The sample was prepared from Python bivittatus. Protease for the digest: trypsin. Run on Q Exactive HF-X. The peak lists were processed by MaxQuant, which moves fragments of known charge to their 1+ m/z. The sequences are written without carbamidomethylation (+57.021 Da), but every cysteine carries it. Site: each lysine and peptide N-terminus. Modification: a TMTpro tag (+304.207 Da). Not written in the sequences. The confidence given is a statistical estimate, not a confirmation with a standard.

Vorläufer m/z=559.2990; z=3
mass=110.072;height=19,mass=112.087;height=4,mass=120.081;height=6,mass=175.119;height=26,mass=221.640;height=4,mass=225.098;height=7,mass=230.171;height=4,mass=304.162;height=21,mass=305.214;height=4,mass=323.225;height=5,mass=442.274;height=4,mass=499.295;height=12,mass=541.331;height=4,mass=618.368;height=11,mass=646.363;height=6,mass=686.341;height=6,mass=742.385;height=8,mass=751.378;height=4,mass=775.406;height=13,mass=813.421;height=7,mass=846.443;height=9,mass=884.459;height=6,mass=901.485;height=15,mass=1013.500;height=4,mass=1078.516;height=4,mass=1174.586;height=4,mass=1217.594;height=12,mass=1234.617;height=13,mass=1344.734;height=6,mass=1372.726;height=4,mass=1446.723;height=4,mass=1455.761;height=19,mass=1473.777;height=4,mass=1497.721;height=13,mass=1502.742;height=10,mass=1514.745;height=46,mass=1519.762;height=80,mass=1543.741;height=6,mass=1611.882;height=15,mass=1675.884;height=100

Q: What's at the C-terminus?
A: Arginine, written R.

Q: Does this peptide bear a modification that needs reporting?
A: Negative.

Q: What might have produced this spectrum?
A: HGFEAAGLREER - high

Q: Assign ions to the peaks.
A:
* 175.12 = y1 +R
* 304.16 = y2 +E
* 901.49 = y8
* 1234.62 = y11 +GFE
* 442.27 = b1 +H
* 221.64 = b1 2+
* 499.30 = b2 +G
* 646.36 = b3 +F
* 775.41 = b4 +E
* 846.44 = b5 +A
* 1372.73 = b10
* 742.39 = y6-NH3
* 813.42 = y7-NH3
* 884.46 = y8-NH3
* 1013.50 = y9-NH3
* 1217.59 = y11-NH3
* 618.37 = a3
* 1344.73 = a10
* 1675.88 = p
* 110.07 = imm H
* 112.09 = imm R-NH3
* 120.08 = imm F
* 305.21 = tag ion

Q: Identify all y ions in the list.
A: y1, y2, y8 and y11.

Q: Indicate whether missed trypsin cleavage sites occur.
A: No cut occurred after R9, so the count is 1.

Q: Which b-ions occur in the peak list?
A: b1, b2, b3, b4, b5 and b10.